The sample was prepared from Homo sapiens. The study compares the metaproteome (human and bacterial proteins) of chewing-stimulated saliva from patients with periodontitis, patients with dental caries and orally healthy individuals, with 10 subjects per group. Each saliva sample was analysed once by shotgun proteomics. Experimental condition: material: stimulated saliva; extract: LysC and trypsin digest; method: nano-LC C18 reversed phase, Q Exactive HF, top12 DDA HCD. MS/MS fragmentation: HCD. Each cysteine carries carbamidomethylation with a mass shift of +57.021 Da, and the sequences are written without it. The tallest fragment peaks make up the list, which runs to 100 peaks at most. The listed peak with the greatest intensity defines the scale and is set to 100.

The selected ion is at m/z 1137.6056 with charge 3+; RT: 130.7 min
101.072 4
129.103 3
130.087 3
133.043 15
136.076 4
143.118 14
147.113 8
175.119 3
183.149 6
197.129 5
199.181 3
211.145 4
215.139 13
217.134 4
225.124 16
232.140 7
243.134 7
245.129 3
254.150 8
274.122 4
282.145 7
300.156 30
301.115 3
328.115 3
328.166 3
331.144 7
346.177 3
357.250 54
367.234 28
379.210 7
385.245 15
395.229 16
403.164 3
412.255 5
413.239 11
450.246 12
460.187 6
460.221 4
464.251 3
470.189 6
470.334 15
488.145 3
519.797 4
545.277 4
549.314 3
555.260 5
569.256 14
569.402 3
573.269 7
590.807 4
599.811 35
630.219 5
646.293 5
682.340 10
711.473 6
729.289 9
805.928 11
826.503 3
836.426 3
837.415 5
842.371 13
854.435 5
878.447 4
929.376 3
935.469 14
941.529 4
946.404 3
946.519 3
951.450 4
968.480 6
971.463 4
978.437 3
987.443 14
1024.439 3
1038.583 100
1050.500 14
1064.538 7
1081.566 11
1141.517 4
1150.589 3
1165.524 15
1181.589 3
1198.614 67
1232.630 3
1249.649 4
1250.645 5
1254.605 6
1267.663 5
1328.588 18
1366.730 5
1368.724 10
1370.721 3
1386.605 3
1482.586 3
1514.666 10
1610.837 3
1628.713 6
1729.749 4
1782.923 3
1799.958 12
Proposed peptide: YTNRTVQIAAVVDVIRELGICPDDAAVIPIK isolated at M+1, 40%; alternatively YTN(deam)RTVQIAAVVDVIRELGICPDDAAVIPIK, 25%; alternatively YTNRTVQ(deam)IAAVVDVIRELGICPDDAAVIPIK, 20%; alternatively none of these, 15%
Protein match: Prolactin-inducible protein (PIP, P12273); Residues: 103-133; Protein's organism: Homo sapiens; Measured neutral mass: 3409.795 Da (M+1 peak)
Annotated peaks, assuming the first: y1 147.113; y3 357.250; y4 470.334; y5 569.402; y7 711.473; y8 826.503; y9 941.529; y10 1038.583; y10++ 519.797; y11 1198.614; y11++ 599.811; y13 1368.724; y15 1610.837; y15++ 805.928; y1-H2O 129.103; y1-NH3 130.087; y11-NH3 1181.589; y11-H2O++ 590.807; internal-ELG-H2O 282.145; internal-ELG 300.156; internal-PDD 328.115; internal-GIC 331.144; internal-VQIA 412.255; internal-VVDV 413.239; internal-PDDAA 470.189; internal-CPDD 488.145; internal-PDDAAV 569.256; imm. Q 101.072; imm. C(cam) 133.043; imm. Y 136.076
Probably mixed in: DGQPFTNWYDNGSNQVAFGR/2 at m/z 1137.01, with y1 175.119; y2 232.140; b3 301.115; y3 379.210; y4 450.246; y5 549.314; y8 878.447; y9 935.469; b8 946.404; b13 1482.586